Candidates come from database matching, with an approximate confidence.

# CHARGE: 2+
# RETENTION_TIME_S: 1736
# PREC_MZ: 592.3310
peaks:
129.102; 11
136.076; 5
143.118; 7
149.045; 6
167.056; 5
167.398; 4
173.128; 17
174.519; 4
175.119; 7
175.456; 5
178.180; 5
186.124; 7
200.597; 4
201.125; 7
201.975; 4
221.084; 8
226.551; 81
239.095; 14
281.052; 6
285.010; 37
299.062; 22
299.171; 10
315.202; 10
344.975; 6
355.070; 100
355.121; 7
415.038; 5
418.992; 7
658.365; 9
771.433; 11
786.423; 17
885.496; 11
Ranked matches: {"GLQVQIQNQR": "90%"}
Explained intensity: 13%; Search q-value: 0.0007; Neutral mass: 1182.647 Da; Order not fixed by the main ion series: G1-Q3, I6-Q9
Peak identities:
143.118 → a2
175.119 → y1
299.171 → b3
658.365 → y5
786.423 → y6
885.496 → y7

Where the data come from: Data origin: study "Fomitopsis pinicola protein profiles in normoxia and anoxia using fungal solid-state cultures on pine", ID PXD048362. In terms of species, the sample is from Fomitopsis pinicola. Digestion enzyme: trypsin. Acquired on Orbitrap Exploris 480.